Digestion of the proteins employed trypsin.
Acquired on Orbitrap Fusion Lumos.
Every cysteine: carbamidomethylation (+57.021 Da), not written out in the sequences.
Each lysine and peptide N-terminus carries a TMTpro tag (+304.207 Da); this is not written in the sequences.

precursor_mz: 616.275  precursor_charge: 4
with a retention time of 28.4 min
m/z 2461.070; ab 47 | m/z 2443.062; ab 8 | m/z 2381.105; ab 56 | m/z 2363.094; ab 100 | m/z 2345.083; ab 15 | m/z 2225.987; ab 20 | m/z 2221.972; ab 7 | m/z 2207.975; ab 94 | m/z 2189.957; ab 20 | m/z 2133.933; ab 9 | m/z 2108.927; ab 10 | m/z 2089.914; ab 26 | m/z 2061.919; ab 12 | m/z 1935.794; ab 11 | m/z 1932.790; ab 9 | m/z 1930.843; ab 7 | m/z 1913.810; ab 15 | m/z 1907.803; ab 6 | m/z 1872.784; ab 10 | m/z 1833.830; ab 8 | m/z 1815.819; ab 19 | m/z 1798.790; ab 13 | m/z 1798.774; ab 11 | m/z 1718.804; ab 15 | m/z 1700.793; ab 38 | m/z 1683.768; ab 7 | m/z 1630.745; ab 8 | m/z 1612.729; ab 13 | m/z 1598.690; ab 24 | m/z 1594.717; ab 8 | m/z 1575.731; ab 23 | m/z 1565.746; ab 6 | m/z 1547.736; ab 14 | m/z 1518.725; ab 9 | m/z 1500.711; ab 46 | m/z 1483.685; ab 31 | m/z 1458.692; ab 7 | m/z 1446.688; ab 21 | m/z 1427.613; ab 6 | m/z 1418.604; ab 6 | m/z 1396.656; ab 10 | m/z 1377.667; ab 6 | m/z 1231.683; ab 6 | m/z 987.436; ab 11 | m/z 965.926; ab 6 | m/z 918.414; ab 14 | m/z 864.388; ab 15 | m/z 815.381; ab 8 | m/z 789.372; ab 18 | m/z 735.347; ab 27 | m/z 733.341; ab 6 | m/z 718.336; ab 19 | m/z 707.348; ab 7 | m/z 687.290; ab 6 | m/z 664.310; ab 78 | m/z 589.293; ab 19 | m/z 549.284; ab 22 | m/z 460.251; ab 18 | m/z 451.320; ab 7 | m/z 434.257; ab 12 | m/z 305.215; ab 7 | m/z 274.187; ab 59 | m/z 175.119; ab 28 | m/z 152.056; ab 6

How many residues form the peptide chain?
Its length is 19 residues.

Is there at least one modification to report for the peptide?
Yes. Modification list: phosphorylation on S11.

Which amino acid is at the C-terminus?
R (arginine).

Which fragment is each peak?
175.119 (y1), 274.187 (y2), 305.215 (cleaved tag), 434.257 (b1), 460.251 (y4), 549.284 (b2), 589.293 (y5), 664.310 (b3), 687.290 (b16 3+), 707.348 (y13-H3PO4 2+), 718.336 (y6), 735.347 (b4), 789.372 (y7), 815.381 (y15-H3PO4 2+), 864.388 (b5), 918.414 (y8), 965.926 (y18-H3PO4 2+), 987.436 (y9-H3PO4), 1377.667 (b10), 1446.688 (b11-H3PO4), 1500.711 (y14-H3PO4), 1575.731 (b12-H3PO4), 1598.690 (y14), 1700.793 (y16-H3PO4), 1798.774 (y16), 1815.819 (y17-H3PO4), 1913.810 (y17), 1930.843 (y18-H3PO4)

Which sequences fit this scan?
EDDAESGGRRS(ph)EAEEGEVR [0.98]